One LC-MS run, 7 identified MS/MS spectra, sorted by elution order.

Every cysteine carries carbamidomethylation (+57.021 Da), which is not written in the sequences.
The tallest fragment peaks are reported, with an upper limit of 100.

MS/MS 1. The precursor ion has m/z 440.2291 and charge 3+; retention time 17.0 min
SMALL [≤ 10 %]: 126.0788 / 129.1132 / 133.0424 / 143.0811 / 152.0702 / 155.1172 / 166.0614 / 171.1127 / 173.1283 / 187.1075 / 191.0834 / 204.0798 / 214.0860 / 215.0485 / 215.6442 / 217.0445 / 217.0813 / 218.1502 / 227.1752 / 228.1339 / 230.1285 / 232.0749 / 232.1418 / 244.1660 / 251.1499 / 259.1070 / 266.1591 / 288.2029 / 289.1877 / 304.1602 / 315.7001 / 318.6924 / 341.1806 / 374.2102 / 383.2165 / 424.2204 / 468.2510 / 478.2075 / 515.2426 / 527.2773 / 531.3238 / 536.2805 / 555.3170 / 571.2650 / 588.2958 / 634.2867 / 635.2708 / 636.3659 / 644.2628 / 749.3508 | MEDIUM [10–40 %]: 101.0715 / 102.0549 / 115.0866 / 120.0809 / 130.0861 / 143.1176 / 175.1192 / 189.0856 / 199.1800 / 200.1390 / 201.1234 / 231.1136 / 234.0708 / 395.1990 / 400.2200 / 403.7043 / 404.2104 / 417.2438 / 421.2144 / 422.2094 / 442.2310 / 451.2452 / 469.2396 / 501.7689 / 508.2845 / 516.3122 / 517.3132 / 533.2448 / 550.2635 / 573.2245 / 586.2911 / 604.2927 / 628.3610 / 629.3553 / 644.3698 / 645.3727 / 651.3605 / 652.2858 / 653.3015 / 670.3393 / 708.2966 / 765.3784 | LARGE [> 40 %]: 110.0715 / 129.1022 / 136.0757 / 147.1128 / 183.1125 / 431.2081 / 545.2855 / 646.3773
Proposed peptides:
1. KPDTIDVQQM[+15.9949]K (fairly high)
Labelled peaks: 101.0715 -> immonium Q | 129.1022 -> y1-H2O+ | 130.0861 -> y1-NH3+ | 147.1128 -> y1+ | 341.1806 -> b3+ | 422.2094 -> y3+ | 424.2204 -> b4-H2O+ | 442.2310 -> b4+ | 533.2448 -> y4-NH3+ | 550.2635 -> y4+ | 555.3170 -> b5+ | 653.3015 -> b6-NH3+ | 670.3393 -> b6+

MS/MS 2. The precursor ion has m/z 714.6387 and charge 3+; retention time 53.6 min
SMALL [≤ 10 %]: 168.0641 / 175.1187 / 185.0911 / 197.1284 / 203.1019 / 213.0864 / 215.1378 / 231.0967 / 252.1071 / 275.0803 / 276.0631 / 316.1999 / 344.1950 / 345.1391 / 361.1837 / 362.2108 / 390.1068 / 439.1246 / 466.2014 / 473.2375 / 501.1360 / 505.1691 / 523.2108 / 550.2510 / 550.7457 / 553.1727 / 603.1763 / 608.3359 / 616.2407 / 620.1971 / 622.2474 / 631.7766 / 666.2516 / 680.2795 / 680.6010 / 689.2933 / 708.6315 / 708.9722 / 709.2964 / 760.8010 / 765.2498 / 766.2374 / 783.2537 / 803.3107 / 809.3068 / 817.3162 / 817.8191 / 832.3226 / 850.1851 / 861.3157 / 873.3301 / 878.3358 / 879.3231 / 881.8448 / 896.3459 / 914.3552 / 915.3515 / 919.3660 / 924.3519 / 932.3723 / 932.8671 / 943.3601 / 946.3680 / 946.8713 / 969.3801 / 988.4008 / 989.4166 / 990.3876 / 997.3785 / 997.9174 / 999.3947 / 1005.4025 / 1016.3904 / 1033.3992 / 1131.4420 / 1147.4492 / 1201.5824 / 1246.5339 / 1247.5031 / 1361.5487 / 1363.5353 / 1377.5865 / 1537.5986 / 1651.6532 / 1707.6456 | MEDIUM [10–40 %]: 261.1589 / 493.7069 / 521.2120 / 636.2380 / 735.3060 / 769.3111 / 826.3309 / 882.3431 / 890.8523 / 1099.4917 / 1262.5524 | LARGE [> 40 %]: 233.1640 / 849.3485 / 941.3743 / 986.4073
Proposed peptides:
1. FLTENCDYLHNVDCGER (high)
Labelled peaks: 175.1187 -> y1+ | 197.1284 -> internal LT-H2O | 203.1019 -> internal TE-CO | 213.0864 -> internal TE-H2O | 215.1378 -> internal LT | 231.0967 -> internal TE | 233.1640 -> a2+ | 252.1071 -> y4-H2O++ | 261.1589 -> b2+ | 275.0803 -> internal NC | 276.0631 -> internal CD | 344.1950 -> b3-H2O+ | 345.1391 -> internal TEN | 361.1837 -> y3+ | 390.1068 -> internal NCD | 439.1246 -> internal CDY | 466.2014 -> internal HNVD | 473.2375 -> b4-H2O+ | 493.7069 -> y8++ | 505.1691 -> internal TENC | 521.2120 -> y4+ | 550.2510 -> y9++ | 553.1727 -> internal NCDY | 631.7766 -> y10++ | 636.2380 -> y5+ | 689.2933 -> y11++ | 708.6315 -> precursor-H2O+++ | 708.9722 -> precursor-H2O+++ M+1 | 735.3060 -> y6+ | 760.8010 -> y12-NH3++ | 769.3111 -> y12++ | 817.8191 -> y13-NH3++ | 826.3309 -> y13++ | 832.3226 -> y7-NH3+ | 849.3485 -> y7+ | 881.8448 -> y14-H2O++ | 882.3431 -> y14-NH3++ | 890.8523 -> y14++ | 932.3723 -> y15-H2O++ | 932.8671 -> y15-NH3++ | 941.3743 -> y15++ | 969.3801 -> y8-NH3+ | 986.4073 -> y8+ | 997.9174 -> y16++ | 1099.4917 -> y9+ | 1262.5524 -> y10+ | 1377.5865 -> y11+ | 1537.5986 -> y12+ | 1651.6532 -> y13+

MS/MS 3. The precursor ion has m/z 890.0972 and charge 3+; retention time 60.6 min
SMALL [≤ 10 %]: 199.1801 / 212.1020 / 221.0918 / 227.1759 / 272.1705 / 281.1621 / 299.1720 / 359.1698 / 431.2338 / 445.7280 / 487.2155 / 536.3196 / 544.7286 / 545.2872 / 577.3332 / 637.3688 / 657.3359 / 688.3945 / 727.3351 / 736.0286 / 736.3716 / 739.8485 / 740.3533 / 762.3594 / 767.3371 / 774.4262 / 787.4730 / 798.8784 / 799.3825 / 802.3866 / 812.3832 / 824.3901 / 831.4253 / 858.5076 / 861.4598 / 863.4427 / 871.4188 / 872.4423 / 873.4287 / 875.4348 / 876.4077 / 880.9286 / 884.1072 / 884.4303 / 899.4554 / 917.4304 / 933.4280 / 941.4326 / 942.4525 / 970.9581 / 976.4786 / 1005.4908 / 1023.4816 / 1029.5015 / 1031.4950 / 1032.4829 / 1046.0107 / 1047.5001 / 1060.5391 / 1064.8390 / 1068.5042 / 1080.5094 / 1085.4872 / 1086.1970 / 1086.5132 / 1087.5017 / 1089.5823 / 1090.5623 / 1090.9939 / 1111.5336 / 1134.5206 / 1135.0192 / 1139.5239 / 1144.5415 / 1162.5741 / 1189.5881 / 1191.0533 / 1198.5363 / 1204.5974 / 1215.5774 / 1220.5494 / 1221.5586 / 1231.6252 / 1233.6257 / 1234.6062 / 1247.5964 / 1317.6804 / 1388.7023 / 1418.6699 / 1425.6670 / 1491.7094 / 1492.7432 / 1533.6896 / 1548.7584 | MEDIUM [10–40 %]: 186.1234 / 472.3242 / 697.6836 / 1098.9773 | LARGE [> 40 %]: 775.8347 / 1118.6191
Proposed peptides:
1. GYLEDRRPSSNCDPYAVTDALIR (high)
Labelled peaks: 199.1801 -> internal LI-CO | 221.0918 -> b2+ | 227.1759 -> internal LI | 359.1698 -> b6-NH3++ | 445.7280 -> b7++ | 472.3242 -> y4+ | 688.3945 -> y6+ | 767.3371 -> b13-NH3++ | 775.8347 -> b13++ | 787.4730 -> y7+ | 858.5076 -> y8+ | 872.4423 -> b7-H2O+ | 873.4287 -> b7-NH3+ | 880.9286 -> y16-H2O++ | 884.1072 -> precursor-H2O+++ | 884.4303 -> precursor-NH3+++ | 1032.4829 -> b18-H2O++ | 1046.0107 -> y18++ | 1098.9773 -> b19++ | 1118.6191 -> y10+ | 1134.5206 -> b20++ | 1135.0192 -> b20++ M+1 | 1144.5415 -> b10-NH3+ | 1191.0533 -> b21++ | 1215.5774 -> y21-H2O++ | 1233.6257 -> y11+ | 1247.5964 -> b22++

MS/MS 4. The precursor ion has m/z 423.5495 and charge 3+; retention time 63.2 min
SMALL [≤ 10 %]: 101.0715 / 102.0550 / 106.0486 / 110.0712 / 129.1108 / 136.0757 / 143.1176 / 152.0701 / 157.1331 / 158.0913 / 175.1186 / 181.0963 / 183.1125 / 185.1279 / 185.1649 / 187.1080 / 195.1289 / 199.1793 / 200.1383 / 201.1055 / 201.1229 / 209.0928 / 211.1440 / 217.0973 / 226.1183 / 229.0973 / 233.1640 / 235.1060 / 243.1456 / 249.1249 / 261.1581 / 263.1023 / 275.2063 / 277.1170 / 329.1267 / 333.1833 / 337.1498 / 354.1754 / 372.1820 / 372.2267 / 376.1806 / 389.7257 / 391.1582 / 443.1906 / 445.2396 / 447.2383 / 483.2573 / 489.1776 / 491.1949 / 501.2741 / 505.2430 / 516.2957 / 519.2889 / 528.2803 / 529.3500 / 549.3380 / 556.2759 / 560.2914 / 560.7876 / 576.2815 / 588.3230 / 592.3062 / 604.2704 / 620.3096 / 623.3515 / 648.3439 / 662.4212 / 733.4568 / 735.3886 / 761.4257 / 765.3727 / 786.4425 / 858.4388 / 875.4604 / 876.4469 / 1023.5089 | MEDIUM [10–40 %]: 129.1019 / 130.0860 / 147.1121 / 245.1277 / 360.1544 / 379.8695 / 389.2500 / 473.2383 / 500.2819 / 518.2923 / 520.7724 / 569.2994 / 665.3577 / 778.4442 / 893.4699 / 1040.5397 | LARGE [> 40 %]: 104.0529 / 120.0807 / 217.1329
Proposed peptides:
1. MPFDLFENKK (high)
Labelled peaks: 102.0550 -> immonium E | 104.0529 -> immonium M | 120.0807 -> immonium F | 129.1019 -> y1-H2O+ | 130.0860 -> y1-NH3+ | 147.1121 -> y1+ | 195.1289 -> y3++ | 201.1055 -> a2+ | 217.1329 -> internal PF-CO | 229.0973 -> b2+ | 233.1640 -> internal LF-CO | 235.1060 -> internal FD-CO | 243.1456 -> internal NK | 245.1277 -> internal PF | 249.1249 -> internal FE-CO | 261.1581 -> internal LF | 263.1023 -> internal FD | 275.2063 -> y2+ | 277.1170 -> internal FE | 333.1833 -> y5++ | 360.1544 -> internal PFD | 372.2267 -> y3-NH3+ | 379.8695 -> y9+++ | 389.2500 -> y3+ | 389.7257 -> y6++ | 391.1582 -> internal FEN | 447.2383 -> y7++ | 473.2383 -> internal PFDL | 491.1949 -> b4+ | 500.2819 -> y4-H2O+ | 518.2923 -> y4+ | 520.7724 -> y8++ | 560.2914 -> y9-H2O++ | 560.7876 -> y9-NH3++ | 569.2994 -> y9++ | 620.3096 -> internal PFDLF | 665.3577 -> y5+ | 778.4442 -> y6+ | 875.4604 -> y7-H2O+ | 876.4469 -> y7-NH3+ | 893.4699 -> y7+ | 1023.5089 -> y8-NH3+ | 1040.5397 -> y8+

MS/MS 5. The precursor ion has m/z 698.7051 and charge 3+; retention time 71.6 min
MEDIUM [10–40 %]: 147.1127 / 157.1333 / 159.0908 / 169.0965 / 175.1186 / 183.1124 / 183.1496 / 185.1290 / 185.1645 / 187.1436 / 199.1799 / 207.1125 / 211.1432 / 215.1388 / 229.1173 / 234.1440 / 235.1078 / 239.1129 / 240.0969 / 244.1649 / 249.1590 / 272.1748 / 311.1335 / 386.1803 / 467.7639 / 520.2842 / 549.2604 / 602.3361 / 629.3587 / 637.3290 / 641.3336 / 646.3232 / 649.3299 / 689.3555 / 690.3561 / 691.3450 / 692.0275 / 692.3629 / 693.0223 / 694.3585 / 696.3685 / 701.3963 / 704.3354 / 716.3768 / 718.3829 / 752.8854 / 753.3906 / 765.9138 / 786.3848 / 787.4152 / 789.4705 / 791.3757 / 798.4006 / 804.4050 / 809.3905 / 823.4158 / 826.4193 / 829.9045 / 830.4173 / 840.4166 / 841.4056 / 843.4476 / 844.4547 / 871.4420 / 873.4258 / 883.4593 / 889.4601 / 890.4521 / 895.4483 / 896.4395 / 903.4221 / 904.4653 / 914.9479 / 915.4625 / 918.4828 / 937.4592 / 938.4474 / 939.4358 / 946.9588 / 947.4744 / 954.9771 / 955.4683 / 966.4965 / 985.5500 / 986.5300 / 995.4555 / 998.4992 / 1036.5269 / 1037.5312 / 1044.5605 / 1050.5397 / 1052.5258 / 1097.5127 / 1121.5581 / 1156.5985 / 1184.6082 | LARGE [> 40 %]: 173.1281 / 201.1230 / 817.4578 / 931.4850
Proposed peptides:
1. TFHIFYQLLSGASPEQKK (fairly high)
Labelled peaks: 147.1127 -> y1+ | 386.1803 -> b3+ | 629.3587 -> y5+ | 646.3232 -> b5+ | 693.0223 -> precursor-NH3+++ | 716.3768 -> y13-NH3++ | 787.4152 -> y7+ | 791.3757 -> b6-H2O+ | 809.3905 -> b6+ | 844.4547 -> y8+ | 931.4850 -> y9+ | 937.4592 -> b7+ | 1044.5605 -> y10+ | 1050.5397 -> b8+
Probably co-isolated: YIRDLGVPAIGFSPMNNTK (3+, m/z 698.37): 704.3354 -> y6+ | 718.3829 -> b6+ | 817.4578 -> b7+ | 995.4555 -> y9+

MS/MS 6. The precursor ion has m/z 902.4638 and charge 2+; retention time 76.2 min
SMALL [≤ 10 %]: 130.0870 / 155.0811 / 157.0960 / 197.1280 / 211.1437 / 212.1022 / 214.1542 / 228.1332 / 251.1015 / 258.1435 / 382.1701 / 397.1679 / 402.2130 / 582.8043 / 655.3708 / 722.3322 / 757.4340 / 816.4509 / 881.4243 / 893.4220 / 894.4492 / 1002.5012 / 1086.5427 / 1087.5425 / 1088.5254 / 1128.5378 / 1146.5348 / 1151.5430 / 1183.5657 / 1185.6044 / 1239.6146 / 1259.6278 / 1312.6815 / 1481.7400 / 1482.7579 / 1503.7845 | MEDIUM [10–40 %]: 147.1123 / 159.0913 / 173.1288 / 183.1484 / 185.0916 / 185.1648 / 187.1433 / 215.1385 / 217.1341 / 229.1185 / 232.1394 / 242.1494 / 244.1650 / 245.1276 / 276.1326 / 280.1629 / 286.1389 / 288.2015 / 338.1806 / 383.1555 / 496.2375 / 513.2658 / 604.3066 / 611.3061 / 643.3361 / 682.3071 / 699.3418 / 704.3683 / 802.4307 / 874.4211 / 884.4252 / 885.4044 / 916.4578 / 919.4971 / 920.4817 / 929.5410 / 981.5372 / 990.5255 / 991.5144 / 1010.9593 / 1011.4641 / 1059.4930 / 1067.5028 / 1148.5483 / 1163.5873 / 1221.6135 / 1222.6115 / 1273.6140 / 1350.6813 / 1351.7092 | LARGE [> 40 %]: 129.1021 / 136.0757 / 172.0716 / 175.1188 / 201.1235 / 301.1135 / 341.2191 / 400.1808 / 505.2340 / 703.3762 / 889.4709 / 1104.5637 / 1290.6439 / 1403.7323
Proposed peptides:
1. NGEVLWNTSVVVGTDGR via the M+1 peak (fairly high)
Labelled peaks: 129.1021 -> internal VG-CO | 157.0960 -> internal VG | 159.0913 -> immonium W | 172.0716 -> b2+ | 175.1188 -> y1+ | 201.1235 -> internal EV-CO | 229.1185 -> internal EV | 232.1394 -> y2+ | 258.1435 -> internal VGT | 286.1389 -> internal GEV | 301.1135 -> b3+ | 382.1701 -> b4-H2O+ | 383.1555 -> b4-NH3+ | 400.1808 -> b4+ | 496.2375 -> b5-NH3+ | 505.2340 -> y5+ | 513.2658 -> b5+ | 604.3066 -> y6+ | 682.3071 -> b6-NH3+ | 699.3418 -> b6+ | 703.3762 -> y7+ | 802.4307 -> y8+ | 889.4709 -> y9+ | 990.5255 -> y10+ | 1086.5427 -> y11-H2O+ | 1087.5425 -> y11-NH3+ | 1104.5637 -> y11+ | 1273.6140 -> y12-NH3+ | 1290.6439 -> y12+ | 1403.7323 -> y13+

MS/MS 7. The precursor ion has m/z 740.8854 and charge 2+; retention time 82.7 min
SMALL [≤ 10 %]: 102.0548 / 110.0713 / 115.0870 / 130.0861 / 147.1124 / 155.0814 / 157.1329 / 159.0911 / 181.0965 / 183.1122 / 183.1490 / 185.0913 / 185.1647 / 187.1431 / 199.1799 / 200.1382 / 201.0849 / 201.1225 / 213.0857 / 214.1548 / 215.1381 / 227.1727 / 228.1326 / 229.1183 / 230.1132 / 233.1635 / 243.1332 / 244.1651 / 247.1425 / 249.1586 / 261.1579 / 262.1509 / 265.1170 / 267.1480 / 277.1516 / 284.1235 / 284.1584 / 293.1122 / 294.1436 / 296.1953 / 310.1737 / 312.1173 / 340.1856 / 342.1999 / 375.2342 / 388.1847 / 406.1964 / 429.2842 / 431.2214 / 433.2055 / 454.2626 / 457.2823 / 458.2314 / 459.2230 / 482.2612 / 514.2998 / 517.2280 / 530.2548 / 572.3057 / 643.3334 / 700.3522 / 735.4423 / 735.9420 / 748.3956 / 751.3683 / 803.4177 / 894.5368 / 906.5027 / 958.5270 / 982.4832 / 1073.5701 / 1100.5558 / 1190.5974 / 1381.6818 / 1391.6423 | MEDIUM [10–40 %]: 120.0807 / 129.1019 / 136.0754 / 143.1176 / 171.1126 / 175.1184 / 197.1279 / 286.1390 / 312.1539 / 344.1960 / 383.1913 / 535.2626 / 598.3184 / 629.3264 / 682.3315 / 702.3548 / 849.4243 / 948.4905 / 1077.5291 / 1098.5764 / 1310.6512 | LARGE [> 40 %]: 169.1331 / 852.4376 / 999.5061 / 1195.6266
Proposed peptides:
1. VADPVFLGFCISR (high)
Labelled peaks: 120.0807 -> immonium F | 143.1176 -> a2+ | 169.1331 -> internal PV-CO | 171.1126 -> b2+ | 175.1184 -> y1+ | 183.1122 -> internal IS-H2O | 185.0913 -> internal DP-CO | 197.1279 -> internal PV | 201.1225 -> internal IS | 213.0857 -> internal DP | 233.1635 -> internal FL-CO | 247.1425 -> internal VF | 261.1579 -> internal FL | 262.1509 -> y2+ | 284.1235 -> internal ADP | 286.1390 -> b3+ | 312.1539 -> internal DPV | 344.1960 -> internal PVF | 375.2342 -> y3+ | 383.1913 -> b4+ | 454.2626 -> a5+ | 457.2823 -> internal PVFL | 459.2230 -> internal DPVF | 482.2612 -> b5+ | 514.2998 -> internal PVFLG | 535.2626 -> y4+ | 598.3184 -> y10++ | 629.3264 -> b6+ | 682.3315 -> y5+ | 852.4376 -> y7+ | 982.4832 -> y8-NH3+ | 999.5061 -> y8+ | 1098.5764 -> y9+ | 1195.6266 -> y10+ | 1310.6512 -> y11+ | 1381.6818 -> y12+

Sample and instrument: The sample is from Nasonia vitripennis. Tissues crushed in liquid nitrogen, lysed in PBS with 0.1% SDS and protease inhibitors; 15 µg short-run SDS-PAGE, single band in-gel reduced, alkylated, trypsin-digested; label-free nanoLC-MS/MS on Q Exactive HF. Digest: trypsin. Note that the instrument was Q Exactive HF.